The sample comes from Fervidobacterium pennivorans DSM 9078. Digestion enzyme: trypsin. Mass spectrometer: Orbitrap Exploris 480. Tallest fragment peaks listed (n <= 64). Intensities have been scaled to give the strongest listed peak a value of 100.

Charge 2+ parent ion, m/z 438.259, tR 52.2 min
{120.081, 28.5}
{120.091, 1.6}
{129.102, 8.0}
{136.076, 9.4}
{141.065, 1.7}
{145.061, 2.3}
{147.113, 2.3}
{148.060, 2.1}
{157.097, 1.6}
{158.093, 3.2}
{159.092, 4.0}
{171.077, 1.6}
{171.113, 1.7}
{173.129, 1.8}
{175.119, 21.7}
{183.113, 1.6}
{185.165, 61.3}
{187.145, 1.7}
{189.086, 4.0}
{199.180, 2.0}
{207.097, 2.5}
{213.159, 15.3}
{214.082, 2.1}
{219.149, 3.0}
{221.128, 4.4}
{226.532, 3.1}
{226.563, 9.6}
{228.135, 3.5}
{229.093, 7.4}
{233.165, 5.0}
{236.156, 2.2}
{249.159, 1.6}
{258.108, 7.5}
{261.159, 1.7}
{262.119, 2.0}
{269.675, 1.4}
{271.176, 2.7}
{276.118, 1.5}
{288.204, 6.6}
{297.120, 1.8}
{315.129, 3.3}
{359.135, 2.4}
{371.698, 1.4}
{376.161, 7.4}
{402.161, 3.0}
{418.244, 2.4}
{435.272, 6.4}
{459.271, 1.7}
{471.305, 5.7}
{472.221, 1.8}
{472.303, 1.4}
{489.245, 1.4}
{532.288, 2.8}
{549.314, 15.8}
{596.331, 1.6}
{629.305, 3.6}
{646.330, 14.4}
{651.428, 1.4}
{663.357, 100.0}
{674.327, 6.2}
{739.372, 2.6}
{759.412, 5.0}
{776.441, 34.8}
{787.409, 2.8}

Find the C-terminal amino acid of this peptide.
R (arginine).

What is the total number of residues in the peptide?
It contains 7 residues.

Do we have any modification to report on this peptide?
None.

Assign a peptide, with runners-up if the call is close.
- VLNNFLR (99%)

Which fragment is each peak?
663.357: y5; 185.165: a2; 776.441: y6; 120.081: F immonium; 175.119: y1; 549.314: y4; 213.159: b2; 646.330: y5-NH3; 376.161: internal-NNF; 229.093: internal-NN; 288.204: y2; 435.272: y3; 233.165: internal-FL-CO; 759.412: y6-NH3; 228.135: internal-LN; 158.093: y1-NH3; 532.288: y4-NH3; 271.176: y2-NH3; 418.244: y3-NH3; 262.119: internal-NF; 261.159: internal-FL; 489.245: internal-LNNF

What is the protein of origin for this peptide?
Permease component of ribose/xylose/arabinose/galactoside ABC-type transporters (Ferpe_1692, H9UE07), residues 183 to 189.